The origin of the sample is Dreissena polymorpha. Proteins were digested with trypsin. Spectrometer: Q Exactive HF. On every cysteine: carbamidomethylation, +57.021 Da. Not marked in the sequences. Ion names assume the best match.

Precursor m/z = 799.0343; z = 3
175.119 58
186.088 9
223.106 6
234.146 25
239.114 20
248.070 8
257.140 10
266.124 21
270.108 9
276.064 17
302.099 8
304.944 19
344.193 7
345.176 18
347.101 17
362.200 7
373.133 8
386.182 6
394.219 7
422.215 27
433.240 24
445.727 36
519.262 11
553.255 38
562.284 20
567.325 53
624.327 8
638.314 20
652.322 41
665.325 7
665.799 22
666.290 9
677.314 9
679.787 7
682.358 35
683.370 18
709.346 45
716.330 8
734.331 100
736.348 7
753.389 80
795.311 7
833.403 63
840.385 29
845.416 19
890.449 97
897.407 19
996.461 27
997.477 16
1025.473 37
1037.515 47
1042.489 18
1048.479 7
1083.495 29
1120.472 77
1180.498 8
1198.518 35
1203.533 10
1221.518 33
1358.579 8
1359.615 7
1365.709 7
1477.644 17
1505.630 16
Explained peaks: 175.119 = y1 | 567.325 = y4 | 682.358 = y5 | 753.389 = y6 | 890.449 = y7 | 445.727 = y7²⁺ | 1037.515 = y8 | 519.262 = y8²⁺ | 638.314 = y10²⁺ | 276.064 = b2 | 347.101 = b3 | 795.311 = b6 | 1120.472 = b9 | 1221.518 = b10 | 1358.579 = b11 | 679.787 = b11²⁺ | 665.325 = y5-NH3 | 248.070 = a2 | 239.114 = TH internal | 386.182 = THF internal
Top hit: CDAEYRPLDTHFHADTYKR (99%)
Intensity explained: 42%
Bond coverage: 11 of 18
Protein: Reelin (DPMN_004902, A0A9D4RW06)
Residues: 729-747
Neutral mass: 2394.081 Da
Termini: one end was not made by the enzyme
Residues whose order the peaks leave open: C1-D2, E4-R6, P7-D9, T16-K18